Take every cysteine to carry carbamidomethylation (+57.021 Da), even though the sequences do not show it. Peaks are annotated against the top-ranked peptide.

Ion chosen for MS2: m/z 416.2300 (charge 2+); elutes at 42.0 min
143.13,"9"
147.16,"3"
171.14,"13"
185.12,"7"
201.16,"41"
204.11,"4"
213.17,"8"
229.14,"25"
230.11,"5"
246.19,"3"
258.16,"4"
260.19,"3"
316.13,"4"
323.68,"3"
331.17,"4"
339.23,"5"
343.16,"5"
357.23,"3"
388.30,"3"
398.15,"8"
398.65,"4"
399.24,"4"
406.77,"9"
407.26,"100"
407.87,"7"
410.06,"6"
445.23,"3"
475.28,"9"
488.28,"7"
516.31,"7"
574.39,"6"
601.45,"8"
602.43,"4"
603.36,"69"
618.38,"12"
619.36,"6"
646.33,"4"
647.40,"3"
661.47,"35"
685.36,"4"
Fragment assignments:
p-H2O++: 407.26
y6: 603.36
a2: 201.16
b2: 229.14
y5: 516.31
b3: 316.13
b7: 685.36
y2: 204.11
y4: 445.23
y1: 147.16
Ranked matches: {"DLSAQLGK": "90%", "AVTDGAIGK": "5%"}
The evidence is split between these peptides.
PTMs: none
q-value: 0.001
From protein: IPT/TIG domain-containing protein (AB1Y20_017818, A0AB34JN64)
Location: 1665-1672
Measured neutral mass: 830.445 Da
Order not fixed by the main ion series: D1-L2, Q5-L6

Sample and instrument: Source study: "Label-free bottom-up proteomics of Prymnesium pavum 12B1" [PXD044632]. The sample was obtained from Prymnesium parvum. Experimental condition: strain: 12B1; material: lyophilized cell pellet; extract: tryptic peptides (urea/SDS lysate). Digestion: trypsin. Fragment spectra were generated by CID and measured on Orbitrap Fusion. Expect fragment mass errors of up to 0.5 m/z.